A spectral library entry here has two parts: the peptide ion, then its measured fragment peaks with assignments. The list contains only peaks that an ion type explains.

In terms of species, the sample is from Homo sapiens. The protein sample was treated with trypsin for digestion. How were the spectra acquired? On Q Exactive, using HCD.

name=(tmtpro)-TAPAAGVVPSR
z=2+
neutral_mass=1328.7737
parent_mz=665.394
mz int assignment
971.583 22 b8
924.526 54 y10
872.516 47 b7
853.488 100 y9
844.521 14 a7
773.447 83 b6
756.435 11 y8
716.432 16 b5
685.398 21 y7
656.390 12 p-H2O 2+
645.390 28 b4
614.361 21 y6
495.292 46 int. PAAGVV
477.299 72 b2
459.291 12 b2-H2O
458.272 21 y4
449.304 12 a2
441.246 16 y4-NH3
406.262 83 b1
396.224 65 int. PAAGV
378.267 15 a1
359.203 90 y3
342.177 85 y3-NH3
305.214 38 cleaved tag
299.171 17 y6-NH3 2+
297.155 31 int. PAAG
245.124 21 y2-NH3
240.134 23 int. APA
175.119 82 y1
158.092 15 y1-NH3
112.087 19 imm(R-NH3)
Probability correct: 0.99

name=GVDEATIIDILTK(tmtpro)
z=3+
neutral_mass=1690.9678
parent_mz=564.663
mz int assignment
893.560 5 y5
875.551 5 y5-H2O
778.532 4 y4
668.323 11 b7-H2O
665.451 23 y3
647.441 13 y3-H2O
573.251 5 b6
555.240 8 b6-H2O
552.367 100 y2
551.364 6 y7-H2O 2+
451.319 78 y1
443.250 7 int. TIID
417.161 9 int. DEAT
342.202 13 int. IID
316.113 19 int. DEA
305.214 25 cleaved tag
276.686 4 y2 2+
272.124 12 b3
157.097 46 b2
102.055 5 imm(E)
Probability correct: 0.99